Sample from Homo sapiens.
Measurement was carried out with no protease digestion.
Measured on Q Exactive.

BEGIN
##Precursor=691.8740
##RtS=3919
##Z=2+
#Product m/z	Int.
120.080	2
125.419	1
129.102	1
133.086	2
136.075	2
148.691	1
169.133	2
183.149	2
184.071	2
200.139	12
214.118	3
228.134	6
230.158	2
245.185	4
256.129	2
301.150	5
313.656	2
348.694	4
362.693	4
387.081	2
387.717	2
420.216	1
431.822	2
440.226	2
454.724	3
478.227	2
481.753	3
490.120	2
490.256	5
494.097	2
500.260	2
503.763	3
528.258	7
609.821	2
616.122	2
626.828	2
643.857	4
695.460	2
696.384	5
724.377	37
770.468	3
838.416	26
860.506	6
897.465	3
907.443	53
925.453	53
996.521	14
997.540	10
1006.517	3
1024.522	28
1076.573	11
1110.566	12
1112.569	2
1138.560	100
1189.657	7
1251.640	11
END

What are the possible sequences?
[-17.0265]-QPRYPVNSVNIL 99%

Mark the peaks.
immonium Y = 136.075 | int(NI-CO) = 200.139 | int(VN) = 214.118 | int(NI) = 228.134 | y2 = 245.185 | int(VNS) = 301.150 | b6++ = 362.693 | b8-NH3++ = 454.724 | a4 = 500.260 | b9-H2O++ = 503.763 | b4 = 528.258 | a6 = 696.384 | b6 = 724.377 | b7 = 838.416 | b8-H2O = 907.443 | b8 = 925.453 | a9 = 996.521 | b9-H2O = 1006.517 | b9 = 1024.522 | a10 = 1110.566 | b10 = 1138.560 | b11 = 1251.640

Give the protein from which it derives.
T-complex protein 1 subunit alpha (TCP1, P17987), residues 187 to 198.

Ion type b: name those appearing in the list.
b4, b6, b7, b8, b9, b10 and b11.

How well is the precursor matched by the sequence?
Taking 691.8750 as the calculated m/z, the error equals -1.4 ppm.